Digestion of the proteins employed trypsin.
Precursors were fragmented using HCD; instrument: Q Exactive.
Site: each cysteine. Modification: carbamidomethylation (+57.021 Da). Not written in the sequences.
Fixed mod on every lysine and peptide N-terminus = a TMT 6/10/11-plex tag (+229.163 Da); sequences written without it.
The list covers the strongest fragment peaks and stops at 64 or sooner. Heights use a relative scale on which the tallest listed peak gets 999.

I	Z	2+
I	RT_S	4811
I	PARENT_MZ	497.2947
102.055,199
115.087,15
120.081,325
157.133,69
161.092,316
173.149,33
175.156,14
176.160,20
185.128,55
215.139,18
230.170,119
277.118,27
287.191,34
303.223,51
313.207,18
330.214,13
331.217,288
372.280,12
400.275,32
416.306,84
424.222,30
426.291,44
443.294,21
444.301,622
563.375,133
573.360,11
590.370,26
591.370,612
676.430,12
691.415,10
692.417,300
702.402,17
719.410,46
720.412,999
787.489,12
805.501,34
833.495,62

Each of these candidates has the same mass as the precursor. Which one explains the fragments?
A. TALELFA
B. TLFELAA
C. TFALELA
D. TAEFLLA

Result: B, TLFELAA. Matches among the b and y ions: 1 for A, 6 for B, 1 for C and 1 for D.

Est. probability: 0.95
Annotated peaks: b4 (720.412); b2 (444.301); b3 (591.370); imm. F (120.081); y2 (161.092); a4 (692.417); b1 (331.217); imm. E (102.055); a3 (563.375); intact tag (230.170); a2 (416.306); LA-CO internal (157.133); b5 (833.495); LA internal (185.128); a1 (303.223); b2-H2O (426.291); a5 (805.501); FE internal (277.118); b4-H2O (702.402); b3-H2O (573.360)